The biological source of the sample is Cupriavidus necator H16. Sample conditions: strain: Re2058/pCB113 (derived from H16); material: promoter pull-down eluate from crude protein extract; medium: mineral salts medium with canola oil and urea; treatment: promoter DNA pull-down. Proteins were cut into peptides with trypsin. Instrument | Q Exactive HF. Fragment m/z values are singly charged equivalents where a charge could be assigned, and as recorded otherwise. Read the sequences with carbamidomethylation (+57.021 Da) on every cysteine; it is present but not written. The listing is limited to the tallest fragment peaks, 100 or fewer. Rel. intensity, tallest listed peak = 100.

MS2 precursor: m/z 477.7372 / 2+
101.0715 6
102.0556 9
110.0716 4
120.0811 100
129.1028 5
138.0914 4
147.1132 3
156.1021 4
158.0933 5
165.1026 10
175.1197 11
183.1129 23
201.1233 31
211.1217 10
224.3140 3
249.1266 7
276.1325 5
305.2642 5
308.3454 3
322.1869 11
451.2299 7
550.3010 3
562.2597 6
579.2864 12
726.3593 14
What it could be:
- EVFQEFR (confidence 0.99)
Mods: none
Formula: C44H63N11O13
Theoretical neutral mass: 953.4607 Da
Mass error: -0.9 ppm
Bond coverage: 5 of 6
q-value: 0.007
Source protein: Intracellular poly(3-hydroxybutyrate) depolymerase (phaZ1, Q0KCI0)
Location: 318-324
Species: Cupriavidus necator
Order not shown by the fragments: E1-V2
Interpreted peaks:
  101.0715 immonium Q
  102.0556 a1
  120.0811 immonium F
  158.0933 y1-NH3
  175.1197 y1
  201.1233 a2
  276.1325 internal-FQ
  322.1869 y2
  451.2299 y3
  562.2597 y4-NH3
  579.2864 y4
  726.3593 y5